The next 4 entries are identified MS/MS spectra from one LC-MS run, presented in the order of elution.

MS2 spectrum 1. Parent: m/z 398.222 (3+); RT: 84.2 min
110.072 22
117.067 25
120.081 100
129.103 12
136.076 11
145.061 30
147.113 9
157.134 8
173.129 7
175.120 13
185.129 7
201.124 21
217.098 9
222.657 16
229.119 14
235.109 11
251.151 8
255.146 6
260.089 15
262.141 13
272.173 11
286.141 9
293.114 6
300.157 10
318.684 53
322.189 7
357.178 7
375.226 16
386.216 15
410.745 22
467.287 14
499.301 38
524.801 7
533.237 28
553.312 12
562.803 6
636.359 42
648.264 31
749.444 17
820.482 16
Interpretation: SGDIALHINPR
Conf.: firm
Close rivals: none close
Bonds covered: 10 of 10
Species: Homo sapiens
Fragment matches: imm(H) 110.072; a2 117.067; b2 145.061; int. IA-CO 157.134; y1 175.120; int. IA 185.129; int. DI-CO 201.124; int. DI 229.119; int. LH 251.151; y2-NH3 255.146; b3 260.089; y2 272.173; int. GDI 286.141; int. DIA 300.157; y5^2 318.684; int. ALH 322.189; int. GDIA 357.178; y6^2 375.226; y3 386.216; y7^2 410.745; y8^2 467.287; y4 499.301; y9^2 524.801; y10^2 553.312; y5 636.359; y6 749.444; y7 820.482

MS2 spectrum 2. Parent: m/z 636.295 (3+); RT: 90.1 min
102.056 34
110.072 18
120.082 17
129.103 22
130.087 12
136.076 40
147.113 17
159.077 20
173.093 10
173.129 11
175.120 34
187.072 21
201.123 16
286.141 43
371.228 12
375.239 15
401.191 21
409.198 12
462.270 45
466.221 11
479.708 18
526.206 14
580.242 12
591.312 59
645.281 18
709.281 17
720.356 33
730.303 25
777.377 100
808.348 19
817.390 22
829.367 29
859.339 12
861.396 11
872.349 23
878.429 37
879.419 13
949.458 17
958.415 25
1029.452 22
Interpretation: VC(cam)EHFGVEATGEESSIR
Conf.: firm
Close rivals: none close
Bonds covered: 11 of 16
Species: Homo sapiens
Fragment matches: imm(E) 102.056; imm(H) 110.072; imm(F) 120.082; int. TG 159.077; int. AT 173.093; int. SI-CO 173.129; y1 175.120; int. GE 187.072; int. SI 201.123; int. GVE 286.141; y3 375.239; y4 462.270; b8^2 479.708; b4 526.206; y5 591.312; y6 720.356; b6 730.303; y7 777.377; b7 829.367; y8-NH3 861.396; y8 878.429; y9 949.458; b8 958.415; b9 1029.452

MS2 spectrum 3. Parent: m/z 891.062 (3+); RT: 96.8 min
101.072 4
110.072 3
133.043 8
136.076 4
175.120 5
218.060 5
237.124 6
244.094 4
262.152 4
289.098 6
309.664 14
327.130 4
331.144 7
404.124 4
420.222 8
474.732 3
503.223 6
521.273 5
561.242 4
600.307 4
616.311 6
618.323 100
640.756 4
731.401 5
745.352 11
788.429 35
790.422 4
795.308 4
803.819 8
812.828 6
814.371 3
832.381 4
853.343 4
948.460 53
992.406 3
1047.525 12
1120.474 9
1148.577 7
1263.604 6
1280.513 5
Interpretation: TYTHIESC(cam)QC(cam)QDTVC(cam)GLPTGTSR
Conf.: firm
Close rivals: none close
Bonds covered: 18 of 22
Species: Homo sapiens
Fragment matches: imm(Q) 101.072; imm(H) 110.072; imm(C(cam)) 133.043; imm(Y) 136.076; y1 175.120; int. C(cam)G 218.060; a2 237.124; int. QD 244.094; y2 262.152; int. C(cam)Q 289.098; y6^2 309.664; int. C(cam)GL 331.144; int. C(cam)QD 404.124; y4 420.222; y9^2 474.732; b4 503.223; y5 521.273; y6-H2O 600.307; b5 616.311; y6 618.323; b10^2 640.756; y7 731.401; b6 745.352; y8 788.429; b13-H2O^2 803.819; b13^2 812.828; b7-H2O 814.371; b7 832.381; b14-H2O^2 853.343; y9 948.460; b8 992.406; y10 1047.525; b9 1120.474; y11 1148.577; y12 1263.604; b10 1280.513

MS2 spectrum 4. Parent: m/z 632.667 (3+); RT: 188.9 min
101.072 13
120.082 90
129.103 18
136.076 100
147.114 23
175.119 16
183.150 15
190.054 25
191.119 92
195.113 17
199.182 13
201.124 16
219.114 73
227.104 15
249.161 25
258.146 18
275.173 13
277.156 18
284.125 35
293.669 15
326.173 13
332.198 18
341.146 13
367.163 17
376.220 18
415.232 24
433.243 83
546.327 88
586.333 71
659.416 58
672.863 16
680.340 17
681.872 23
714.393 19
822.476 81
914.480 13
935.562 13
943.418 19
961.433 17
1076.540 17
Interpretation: AFLSDPADGSLYILGTQK
Conf.: firm
Close rivals: none close
Bonds covered: 11 of 17
Species: Homo sapiens
Fragment matches: imm(Q) 101.072; imm(F) 120.082; y1-H2O 129.103; imm(Y) 136.076; y1 147.114; a2 191.119; int. LS 201.124; b2 219.114; int. LY-CO 249.161; y2-NH3 258.146; y2 275.173; int. LY 277.156; int. DPA 284.125; b3 332.198; int. PADG 341.146; y3 376.220; y4-H2O 415.232; y4 433.243; y5 546.327; y6 659.416; y13-H2O^2 672.863; y13^2 681.872; y7 822.476; y8 935.562; b10-H2O 943.418; b10 961.433

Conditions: Sample origin: Homo sapiens. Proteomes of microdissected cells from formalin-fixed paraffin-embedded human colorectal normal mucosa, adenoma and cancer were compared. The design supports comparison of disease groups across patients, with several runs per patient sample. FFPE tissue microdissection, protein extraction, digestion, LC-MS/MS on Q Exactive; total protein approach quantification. Conditions of this sample: material: colorectal tissue, microdissected cells (FFPE); clinical group: adenoma. Fragmentation | HCD.